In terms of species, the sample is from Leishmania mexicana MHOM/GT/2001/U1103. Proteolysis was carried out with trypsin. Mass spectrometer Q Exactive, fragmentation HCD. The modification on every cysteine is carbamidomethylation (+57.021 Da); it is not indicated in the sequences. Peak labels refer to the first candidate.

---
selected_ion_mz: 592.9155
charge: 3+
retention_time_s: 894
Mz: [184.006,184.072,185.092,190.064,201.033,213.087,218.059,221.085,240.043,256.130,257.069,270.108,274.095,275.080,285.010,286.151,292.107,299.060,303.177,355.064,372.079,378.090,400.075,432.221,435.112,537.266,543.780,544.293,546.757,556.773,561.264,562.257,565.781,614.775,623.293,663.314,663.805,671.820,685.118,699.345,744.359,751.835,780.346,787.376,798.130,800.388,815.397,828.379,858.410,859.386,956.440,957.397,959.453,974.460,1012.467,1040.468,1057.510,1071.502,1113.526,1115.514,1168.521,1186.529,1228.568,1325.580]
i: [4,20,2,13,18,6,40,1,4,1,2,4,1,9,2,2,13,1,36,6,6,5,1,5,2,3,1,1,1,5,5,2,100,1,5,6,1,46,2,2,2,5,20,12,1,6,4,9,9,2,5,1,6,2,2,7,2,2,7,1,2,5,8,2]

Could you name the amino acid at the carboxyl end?
Arginine [R].

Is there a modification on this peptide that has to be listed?
The answer is no.

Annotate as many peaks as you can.
303.177 → y2 +QR
432.221 → y3 +E
561.264 → y4 +E
537.266 → y9^2
565.781 → y10^2 +G
623.293 → y11^2 +D
671.820 → y12^2 +P
751.835 → y13^2 +C
780.346 → y14^2 +G
218.059 → b2 +GC
275.080 → b3 +G
435.112 → b4 +C
286.151 → y2-NH3
787.376 → y6-NH3
858.410 → y7-NH3
959.453 → y8-NH3
1113.526 → y10-NH3
556.773 → y10-H2O^2
614.775 → y11-NH3^2
663.314 → y12-NH3^2
257.069 → b3-H2O
190.064 → a2
185.092 → int PD-CO
213.087 → int PD
256.130 → int GPT
270.108 → int PDG
378.090 → int CGC

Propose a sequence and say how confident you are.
{"GCGCPDGPTASREEQR": "99%"}

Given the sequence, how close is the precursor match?
The expected m/z is 592.9178, making the error -3.9 ppm.